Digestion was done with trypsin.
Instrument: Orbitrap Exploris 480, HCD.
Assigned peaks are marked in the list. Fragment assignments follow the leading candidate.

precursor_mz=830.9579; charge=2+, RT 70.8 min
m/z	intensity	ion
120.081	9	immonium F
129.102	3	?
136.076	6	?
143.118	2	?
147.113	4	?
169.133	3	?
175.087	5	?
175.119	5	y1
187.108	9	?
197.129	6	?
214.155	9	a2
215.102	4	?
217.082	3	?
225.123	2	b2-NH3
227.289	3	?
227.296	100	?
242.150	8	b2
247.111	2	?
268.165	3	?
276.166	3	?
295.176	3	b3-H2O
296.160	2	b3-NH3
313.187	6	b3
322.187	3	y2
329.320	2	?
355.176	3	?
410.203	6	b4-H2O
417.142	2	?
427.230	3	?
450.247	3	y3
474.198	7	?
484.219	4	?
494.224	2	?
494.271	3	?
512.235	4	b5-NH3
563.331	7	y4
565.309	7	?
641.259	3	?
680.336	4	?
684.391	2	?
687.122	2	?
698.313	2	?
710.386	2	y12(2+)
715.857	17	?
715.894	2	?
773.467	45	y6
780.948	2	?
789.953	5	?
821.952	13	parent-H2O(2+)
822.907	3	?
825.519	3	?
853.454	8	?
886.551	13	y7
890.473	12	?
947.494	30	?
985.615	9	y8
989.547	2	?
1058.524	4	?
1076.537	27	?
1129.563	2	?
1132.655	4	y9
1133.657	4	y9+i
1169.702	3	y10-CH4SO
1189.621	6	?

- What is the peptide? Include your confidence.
  QLADTM(ox)VLPIIQFR
Reliability: confident

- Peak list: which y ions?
  y1, y2, y3, y4, y6, y7, y8, y9 and y12.

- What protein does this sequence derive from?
  DCC-interacting protein 13-beta (APPL2, Q8NEU8), residues 106 to 119.